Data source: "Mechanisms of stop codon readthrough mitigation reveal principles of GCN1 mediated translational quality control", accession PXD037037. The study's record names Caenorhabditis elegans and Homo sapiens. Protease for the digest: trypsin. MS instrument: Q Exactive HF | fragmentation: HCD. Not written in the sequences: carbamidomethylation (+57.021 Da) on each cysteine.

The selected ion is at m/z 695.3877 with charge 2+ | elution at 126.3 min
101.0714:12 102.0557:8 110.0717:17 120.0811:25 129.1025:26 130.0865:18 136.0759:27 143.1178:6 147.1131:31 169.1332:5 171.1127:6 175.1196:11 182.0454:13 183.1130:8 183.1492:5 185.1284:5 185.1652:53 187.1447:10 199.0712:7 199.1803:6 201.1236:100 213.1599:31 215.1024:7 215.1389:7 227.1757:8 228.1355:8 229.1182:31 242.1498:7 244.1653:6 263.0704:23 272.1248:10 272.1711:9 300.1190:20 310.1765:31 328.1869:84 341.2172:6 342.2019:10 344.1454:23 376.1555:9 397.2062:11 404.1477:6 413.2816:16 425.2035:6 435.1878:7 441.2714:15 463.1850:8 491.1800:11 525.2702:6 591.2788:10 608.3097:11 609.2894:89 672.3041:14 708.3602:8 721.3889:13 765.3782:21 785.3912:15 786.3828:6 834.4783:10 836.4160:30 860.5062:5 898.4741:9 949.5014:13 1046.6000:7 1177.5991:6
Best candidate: LVDIIAGVPSDYK
Reliability: confident, 99%
Modified residues: none
Formula: C64H104N14O20
Error: +4.1 ppm
Bond coverage: 10 of 12
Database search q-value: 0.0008
Protein's organism: Caenorhabditis elegans
Stretches of unproven order: L1-V2, P9-S10
Identified fragments: 609.2894 = y5, 328.1869 = b3, 185.1652 = a2, 147.1131 = y1, 310.1765 = y2, 213.1599 = b2, 836.4160 = y8, 136.0759 = Y immonium, 129.1025 = y1-H2O, 765.3782 = y7, 300.1190 = internal-PSD, 130.0865 = y1-NH3, 441.2714 = b4, 949.5014 = y9, 342.2019 = internal-DII, 591.2788 = y5-H2O, 463.1850 = internal-PSDY, 227.1757 = internal-II, 228.1355 = internal-AGV, 708.3602 = y6, 242.1498 = internal-IAG, 215.1024 = internal-VD, 199.1803 = internal-II-CO, 425.2035 = y3, 341.2172 = internal-IAGV, 185.1284 = internal-IA
Probably co-isolated: DLDM[+15.9949]LLM[+15.9949]QSYK/2 at m/z 694.83, with 229.1182 = b2, 344.1454 = b3, 397.2062 = y3, 491.1800 = b4, 525.2702 = y4, 672.3041 = y5, 785.3912 = y6, 898.4741 = y7